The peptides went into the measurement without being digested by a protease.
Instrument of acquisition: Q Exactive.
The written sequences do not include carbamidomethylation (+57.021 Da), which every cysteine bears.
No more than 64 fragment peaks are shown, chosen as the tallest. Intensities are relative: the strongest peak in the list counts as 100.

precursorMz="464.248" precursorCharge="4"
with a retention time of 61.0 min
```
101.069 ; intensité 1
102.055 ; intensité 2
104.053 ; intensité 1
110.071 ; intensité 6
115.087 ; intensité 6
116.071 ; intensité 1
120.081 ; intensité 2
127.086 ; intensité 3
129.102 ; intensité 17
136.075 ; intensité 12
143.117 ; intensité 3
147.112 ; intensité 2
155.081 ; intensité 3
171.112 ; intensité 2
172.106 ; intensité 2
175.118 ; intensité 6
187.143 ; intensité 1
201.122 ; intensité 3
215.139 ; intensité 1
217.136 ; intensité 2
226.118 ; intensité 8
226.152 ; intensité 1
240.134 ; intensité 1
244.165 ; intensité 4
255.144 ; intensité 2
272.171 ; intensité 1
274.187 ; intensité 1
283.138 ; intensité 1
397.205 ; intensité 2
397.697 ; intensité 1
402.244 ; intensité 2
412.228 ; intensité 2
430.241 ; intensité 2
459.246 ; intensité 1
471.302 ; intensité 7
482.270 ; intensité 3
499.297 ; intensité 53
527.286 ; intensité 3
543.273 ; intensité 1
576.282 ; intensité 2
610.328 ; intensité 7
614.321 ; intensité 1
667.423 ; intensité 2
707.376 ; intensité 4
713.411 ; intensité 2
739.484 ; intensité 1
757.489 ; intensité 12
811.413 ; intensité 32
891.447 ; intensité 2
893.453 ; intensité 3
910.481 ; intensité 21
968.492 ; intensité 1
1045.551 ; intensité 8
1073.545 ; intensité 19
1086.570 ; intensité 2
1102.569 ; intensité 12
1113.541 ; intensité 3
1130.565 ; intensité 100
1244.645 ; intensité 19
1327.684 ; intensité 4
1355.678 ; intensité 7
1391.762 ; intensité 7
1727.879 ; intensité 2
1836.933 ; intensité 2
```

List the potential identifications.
{"RAPSRQDVYGPQPQVR": 0.99}

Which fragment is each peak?
ion	m/z
internal-GP-28	127.09
imm Y	136.08
internal-GP	155.08
y1	175.12
internal-PQ	226.12
y2	274.19
internal-GPQ	283.14
b7-18^2	397.21
b7-17^2	397.70
y3	402.24
b4	412.23
y4-17	482.27
y4	499.30
y5-17	610.33
y6-17	707.38
b7	811.41
b8-17	893.45
b8	910.48
a9	1045.55
b9	1073.55
a10	1102.57
b10-17	1113.54
b10	1130.57
a12	1327.68
b12	1355.68